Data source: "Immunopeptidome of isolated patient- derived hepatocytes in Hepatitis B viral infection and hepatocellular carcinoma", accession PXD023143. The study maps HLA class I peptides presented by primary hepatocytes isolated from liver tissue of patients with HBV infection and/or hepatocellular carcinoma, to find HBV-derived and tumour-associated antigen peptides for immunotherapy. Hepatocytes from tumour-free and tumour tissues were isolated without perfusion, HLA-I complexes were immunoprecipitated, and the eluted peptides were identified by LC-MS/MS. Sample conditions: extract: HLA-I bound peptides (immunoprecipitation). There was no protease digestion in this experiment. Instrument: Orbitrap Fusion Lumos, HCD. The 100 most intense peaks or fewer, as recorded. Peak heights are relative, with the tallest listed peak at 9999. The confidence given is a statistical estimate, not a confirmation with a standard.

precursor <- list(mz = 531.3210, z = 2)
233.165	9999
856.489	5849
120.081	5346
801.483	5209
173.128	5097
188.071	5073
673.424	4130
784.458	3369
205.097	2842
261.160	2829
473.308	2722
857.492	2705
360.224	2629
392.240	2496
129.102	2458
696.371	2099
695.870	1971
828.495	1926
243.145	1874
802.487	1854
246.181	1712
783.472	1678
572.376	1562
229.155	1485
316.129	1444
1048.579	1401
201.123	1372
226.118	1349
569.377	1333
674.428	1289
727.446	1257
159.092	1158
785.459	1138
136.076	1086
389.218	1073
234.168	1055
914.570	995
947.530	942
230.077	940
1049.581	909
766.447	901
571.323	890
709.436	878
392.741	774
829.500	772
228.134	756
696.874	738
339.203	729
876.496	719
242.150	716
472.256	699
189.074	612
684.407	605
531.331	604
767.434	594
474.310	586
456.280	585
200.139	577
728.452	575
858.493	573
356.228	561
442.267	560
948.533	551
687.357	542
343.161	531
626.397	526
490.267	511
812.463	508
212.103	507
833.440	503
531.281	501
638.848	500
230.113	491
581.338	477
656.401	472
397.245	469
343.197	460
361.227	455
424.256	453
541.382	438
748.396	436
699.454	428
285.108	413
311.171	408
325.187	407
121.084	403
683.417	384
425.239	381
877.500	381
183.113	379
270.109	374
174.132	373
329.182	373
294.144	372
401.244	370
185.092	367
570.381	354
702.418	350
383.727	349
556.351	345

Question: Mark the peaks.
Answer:
| m/z | ion |
|---|---|
| 120.081 | imm. F |
| 121.084 | imm. F iso1 |
| 200.139 | internal IN-CO |
| 212.103 | internal QT-H2O |
| 228.134 | internal IN |
| 229.155 | y2-NH3 |
| 230.113 | internal QT |
| 233.165 | a2 |
| 234.168 | a2 iso1 |
| 242.150 | internal LQ |
| 243.145 | internal NK |
| 246.181 | y2 |
| 261.160 | b2 |
| 311.171 | internal QTV-H2O |
| 329.182 | internal QTV |
| 343.197 | y3-NH3 |
| 356.228 | internal INK |
| 360.224 | y3 |
| 361.227 | y3 iso1 |
| 389.218 | b3 |
| 392.240 | y7-H2O++ |
| 392.741 | y7-H2O++ iso1 |
| 401.244 | y7++ |
| 442.267 | internal LQTV |
| 456.280 | y4-NH3 |
| 472.256 | b4-H2O |
| 473.308 | y4 |
| 474.310 | y4 iso1 |
| 490.267 | b4 |
| 571.323 | b5-H2O |
| 572.376 | y5 |
| 656.401 | y6-NH3 |
| 673.424 | y6 |
| 674.428 | a6 |
| 684.407 | b6-H2O |
| 702.418 | b6 |
| 783.472 | y7-H2O |
| 784.458 | y7-NH3 |
| 785.459 | y7-NH3 iso1 |
| 801.483 | y7 |
| 802.487 | y7 iso1 |
| 914.570 | y8 |

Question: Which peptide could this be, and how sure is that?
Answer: FLQTVINKV
How sure: firm, 99%
Other candidates: none in contention
Probably mixed in: LSRLVGTEW (2+, m/z 530.79): b2 201.123, y1 205.097, b5 569.377, b6 626.397, b7 727.446, b8 856.489